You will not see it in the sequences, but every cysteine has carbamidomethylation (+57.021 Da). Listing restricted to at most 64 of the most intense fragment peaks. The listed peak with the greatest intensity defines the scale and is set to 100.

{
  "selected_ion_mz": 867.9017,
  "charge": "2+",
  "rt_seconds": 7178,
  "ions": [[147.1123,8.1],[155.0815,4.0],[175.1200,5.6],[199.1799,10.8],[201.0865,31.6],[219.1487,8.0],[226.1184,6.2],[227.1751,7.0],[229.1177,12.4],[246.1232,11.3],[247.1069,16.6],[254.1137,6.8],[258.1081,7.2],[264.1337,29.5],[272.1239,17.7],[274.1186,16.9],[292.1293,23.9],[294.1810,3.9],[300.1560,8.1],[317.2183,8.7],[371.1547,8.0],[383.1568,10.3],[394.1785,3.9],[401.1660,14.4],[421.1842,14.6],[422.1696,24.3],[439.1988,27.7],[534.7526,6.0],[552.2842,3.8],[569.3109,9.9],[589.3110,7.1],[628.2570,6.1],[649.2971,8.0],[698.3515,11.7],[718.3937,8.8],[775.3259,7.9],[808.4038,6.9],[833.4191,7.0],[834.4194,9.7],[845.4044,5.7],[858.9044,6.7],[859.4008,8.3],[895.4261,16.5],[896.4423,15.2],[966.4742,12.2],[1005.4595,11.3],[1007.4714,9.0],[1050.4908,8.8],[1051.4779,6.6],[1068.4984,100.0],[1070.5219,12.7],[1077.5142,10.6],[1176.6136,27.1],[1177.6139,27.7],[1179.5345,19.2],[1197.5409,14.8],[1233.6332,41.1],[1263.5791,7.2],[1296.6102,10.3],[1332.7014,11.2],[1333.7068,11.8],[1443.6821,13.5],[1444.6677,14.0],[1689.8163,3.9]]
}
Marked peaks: 147.1123: y1, 294.1810: y2, 569.3109: y4, 698.3515: y5, 1068.4984: y9, 534.7526: y9^2, 1197.5409: y10, 1296.6102: y11, 1443.6821: y12, 292.1293: b2, 439.1988: b3, 552.2842: y4-17, 1050.4908: y9-18, 1051.4779: y9-17, 1179.5345: y10-18, 274.1186: b2-18, 421.1842: b3-18, 422.1696: b3-17, 649.2971: b5-18, 264.1337: a2, 858.9044: prec-18^2, 155.0815: internal-PG, 229.1177: internal-VE, 258.1081: internal-EQ, 371.1547: internal-PGTD, 628.2570: internal-PGTDEQ, 859.4008: prec-18^2 M+1
Shortlist:
- QYFVEPGTDEQFFK, confident, 99%
Monoisotopic mass: 1733.7937 Da | Precursor error: -2.8 ppm | Protein: Glycine--tRNA ligase (glyQS, Q6MNT9) | Organism: Bdellovibrio bacteriovorus | Specificity: one end was not made by the enzyme | Stretches of unproven order: Q1-Y2, P6-D9, Q11-F12

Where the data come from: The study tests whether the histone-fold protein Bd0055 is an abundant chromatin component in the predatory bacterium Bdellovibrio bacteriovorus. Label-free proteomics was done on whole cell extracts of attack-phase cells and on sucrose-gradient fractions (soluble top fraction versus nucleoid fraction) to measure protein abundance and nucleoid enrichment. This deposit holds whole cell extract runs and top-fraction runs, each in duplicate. Sample details: organism: Bdellovibrio bacteriovorus; material: cells; extract: whole cell extract; method: Q Exactive, HCD, 120 min gradient. Peptides were produced with trypsin as the protease. The fragmentation method was HCD.